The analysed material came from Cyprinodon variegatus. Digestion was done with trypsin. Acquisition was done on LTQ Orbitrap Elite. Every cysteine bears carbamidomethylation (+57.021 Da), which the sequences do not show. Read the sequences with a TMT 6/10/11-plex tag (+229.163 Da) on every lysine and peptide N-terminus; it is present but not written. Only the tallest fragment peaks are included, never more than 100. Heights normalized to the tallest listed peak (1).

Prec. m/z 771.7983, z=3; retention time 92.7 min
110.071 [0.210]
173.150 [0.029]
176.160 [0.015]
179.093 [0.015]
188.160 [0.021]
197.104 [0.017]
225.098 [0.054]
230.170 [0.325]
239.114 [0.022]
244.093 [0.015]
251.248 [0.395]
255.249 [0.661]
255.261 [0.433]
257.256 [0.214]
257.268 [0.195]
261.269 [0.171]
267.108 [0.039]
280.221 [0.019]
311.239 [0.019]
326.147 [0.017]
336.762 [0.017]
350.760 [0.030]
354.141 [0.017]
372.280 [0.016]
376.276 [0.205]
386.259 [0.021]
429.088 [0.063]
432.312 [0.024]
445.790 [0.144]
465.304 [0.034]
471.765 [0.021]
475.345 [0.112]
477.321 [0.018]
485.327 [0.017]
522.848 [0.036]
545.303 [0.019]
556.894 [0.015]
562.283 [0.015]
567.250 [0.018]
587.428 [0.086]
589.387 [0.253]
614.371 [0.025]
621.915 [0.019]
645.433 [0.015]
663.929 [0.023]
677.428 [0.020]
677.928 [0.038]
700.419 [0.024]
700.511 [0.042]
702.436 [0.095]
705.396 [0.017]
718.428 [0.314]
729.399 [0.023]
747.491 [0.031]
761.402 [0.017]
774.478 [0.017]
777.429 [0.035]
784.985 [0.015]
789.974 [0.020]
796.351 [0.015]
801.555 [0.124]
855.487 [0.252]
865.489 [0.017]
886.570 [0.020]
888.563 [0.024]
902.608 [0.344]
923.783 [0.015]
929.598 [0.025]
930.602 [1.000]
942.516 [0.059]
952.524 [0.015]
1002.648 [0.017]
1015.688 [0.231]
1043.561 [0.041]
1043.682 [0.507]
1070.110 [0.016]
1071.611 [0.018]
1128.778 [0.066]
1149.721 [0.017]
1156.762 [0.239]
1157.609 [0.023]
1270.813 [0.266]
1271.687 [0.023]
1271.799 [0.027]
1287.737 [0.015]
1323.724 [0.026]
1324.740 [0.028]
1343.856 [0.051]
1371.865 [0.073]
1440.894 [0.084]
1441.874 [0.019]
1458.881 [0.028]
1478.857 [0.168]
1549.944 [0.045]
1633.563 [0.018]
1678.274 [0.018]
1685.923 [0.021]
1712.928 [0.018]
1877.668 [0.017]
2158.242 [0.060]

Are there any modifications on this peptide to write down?
No reportable modification.

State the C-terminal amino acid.
Lysine [K].

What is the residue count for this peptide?
It has 14 residues.

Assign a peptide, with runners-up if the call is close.
KLTEIINTSHENVK
Confidence: 99%

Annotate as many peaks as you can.
m/z 376.276: y1
m/z 475.345: y2
m/z 589.387: y3
m/z 718.428: y4
m/z 855.487: y5
m/z 942.516: y6
m/z 471.765: y6^2+
m/z 1043.561: y7
m/z 1157.609: y8
m/z 587.428: b1
m/z 700.511: b2
m/z 350.760: b2^2+
m/z 801.555: b3
m/z 930.602: b4
m/z 1043.682: b5
m/z 1156.762: b6
m/z 1270.813: b7
m/z 1371.865: b8
m/z 1458.881: b9
m/z 700.419: y4-H2O
m/z 677.428: b8-H2O^2+
m/z 677.928: b8-NH3^2+
m/z 1440.894: b9-H2O
m/z 1441.874: b9-NH3
m/z 789.974: b10-NH3^2+
m/z 902.608: a4
m/z 1015.688: a5
m/z 1128.778: a6
m/z 1343.856: a8
m/z 197.104: int. SH-CO
m/z 225.098: int. SH
m/z 239.114: int. HE-CO
m/z 244.093: int. EN
m/z 267.108: int. HE
m/z 326.147: int. TSH
m/z 354.141: int. SHE
m/z 110.071: immonium H
m/z 230.170: whole tag